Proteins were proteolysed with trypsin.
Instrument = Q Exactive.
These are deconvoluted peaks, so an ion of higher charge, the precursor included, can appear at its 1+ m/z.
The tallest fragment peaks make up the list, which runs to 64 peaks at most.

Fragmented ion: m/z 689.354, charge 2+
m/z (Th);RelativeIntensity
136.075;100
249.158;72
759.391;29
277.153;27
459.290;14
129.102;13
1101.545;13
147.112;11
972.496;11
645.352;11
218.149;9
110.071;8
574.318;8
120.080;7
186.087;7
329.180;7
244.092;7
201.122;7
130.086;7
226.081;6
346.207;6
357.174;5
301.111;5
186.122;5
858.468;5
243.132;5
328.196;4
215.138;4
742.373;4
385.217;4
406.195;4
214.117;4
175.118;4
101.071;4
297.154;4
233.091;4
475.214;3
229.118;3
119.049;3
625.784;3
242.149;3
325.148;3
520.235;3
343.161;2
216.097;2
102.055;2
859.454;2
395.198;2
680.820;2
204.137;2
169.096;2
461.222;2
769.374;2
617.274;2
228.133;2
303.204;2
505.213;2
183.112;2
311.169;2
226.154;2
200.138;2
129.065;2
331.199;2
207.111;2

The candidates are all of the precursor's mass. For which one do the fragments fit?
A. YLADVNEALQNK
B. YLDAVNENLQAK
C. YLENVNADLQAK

Option C.

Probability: 99%
Fragment matches: imm Q (101.071); imm E (102.055); y1-H2O (129.102); y1-NH3 (130.086); imm Y (136.075); y1 (147.112); int NA (186.087); int NV-CO (186.122); y2-H2O (200.138); y2-NH3 (201.122); int NV (214.117); int LE-CO (215.138); int EN-CO (216.097); y2 (218.149); int EN-H2O (226.081); int DL (229.118); int LQ (242.149); int LE (243.132); int EN (244.092); a2 (249.158); b2 (277.153); int NAD (301.111); int ENV-H2O (325.148); y3-H2O (328.196); y3-NH3 (329.180); int ENV (343.161); y3 (346.207); int LEN (357.174); b3 (406.195); y4 (459.290); b4 (520.235); y5 (574.318); y6 (645.352); y7-NH3 (742.373); y7 (759.391); y8 (858.468); y9 (972.496); y10 (1101.545)